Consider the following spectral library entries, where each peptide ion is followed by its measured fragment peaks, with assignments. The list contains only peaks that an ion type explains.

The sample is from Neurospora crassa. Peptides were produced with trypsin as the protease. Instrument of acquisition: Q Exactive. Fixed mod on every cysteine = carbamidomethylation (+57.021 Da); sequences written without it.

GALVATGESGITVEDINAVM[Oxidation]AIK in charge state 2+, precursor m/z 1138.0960
129.10 120 y1-H2O+
147.11 122 y1+
171.11 62 int VA
185.16 172 int LV-CO
213.16 152 int LV
242.15 999 b3+
288.12 62 int TGE
299.17 216 int INA
313.22 160 y3-H2O+
331.23 67 y3+
341.22 266 b4+
384.26 107 a5+
412.25 131 b5+
478.27 278 y4+
577.34 65 y5+
584.37 59 y6-CH4SO+
648.37 65 y6+
681.35 59 b8-H2O+
762.41 66 y7+
875.49 61 y8+
1119.56 112 y10+
1154.64 66 y11-CH4SO+
1255.69 186 y12-CH4SO+
1319.68 222 y12+
Match probability: 0.99

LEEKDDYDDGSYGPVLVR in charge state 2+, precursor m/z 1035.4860
175.12 460 y1+
215.14 444 a2+
240.13 890 int EK-H2O
243.13 545 b2+
258.14 170 int EK
274.19 165 y2+
355.16 133 int EKD-H2O
372.18 126 b3+
373.17 119 int EKD
387.27 215 y3+
488.20 131 int EKDD
583.40 210 y5+
597.28 133 b5-H2O+
615.30 174 b5+
640.41 648 y6+
730.33 160 b6+
803.48 371 y7+
849.91 135 y15++
890.51 184 y8+
947.53 999 y9+
1062.56 591 y10+
1177.58 542 y11+
1340.65 433 y12+
1455.67 313 y13+
1570.69 422 y14+
Match probability: 0.99

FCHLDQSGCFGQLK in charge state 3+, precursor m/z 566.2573
101.07 256 imm Q
110.07 273 imm H
120.08 999 imm F
129.10 245 y1-H2O+
130.09 122 y1-NH3+
133.04 215 imm C(cam)
147.11 189 y1+
260.20 175 y2+
333.16 199 int FGQ
337.14 111 b5++
445.17 214 b3+
445.28 383 y4+
526.21 138 int CHLD
592.35 337 y5+
673.28 146 b5+
752.38 121 y6+
809.39 155 y7+
Match probability: 0.99

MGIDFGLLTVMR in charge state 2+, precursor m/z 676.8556
104.05 462 imm M
120.08 999 imm F
143.12 388 int GI-CO
171.11 206 int GI
173.13 172 int TV-CO
175.12 501 y1+
189.07 560 b2+
201.12 197 int TV
229.12 133 int ID
286.14 229 int GID
289.13 152 y2-NH3+
302.15 139 b3+
417.18 139 b4+
506.27 315 y4+
619.36 436 y5+
732.44 207 y6+
789.47 923 y7+
936.53 773 y8+
948.48 192 b9+
1051.56 788 y9+
1221.67 158 y11+
Match probability: 0.99

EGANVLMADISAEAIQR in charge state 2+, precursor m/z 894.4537
101.07 999 imm Q
175.12 425 y1+
354.14 398 b4-H2O+
372.15 278 b4+
453.21 648 b5-H2O+
454.19 286 b5-NH3+
471.22 234 b5+
687.38 201 y6+
774.41 531 y7+
887.49 690 y8+
1002.52 506 y9+
1073.56 792 y10+
1204.60 918 y11+
1317.68 705 y12+
Match probability: 0.99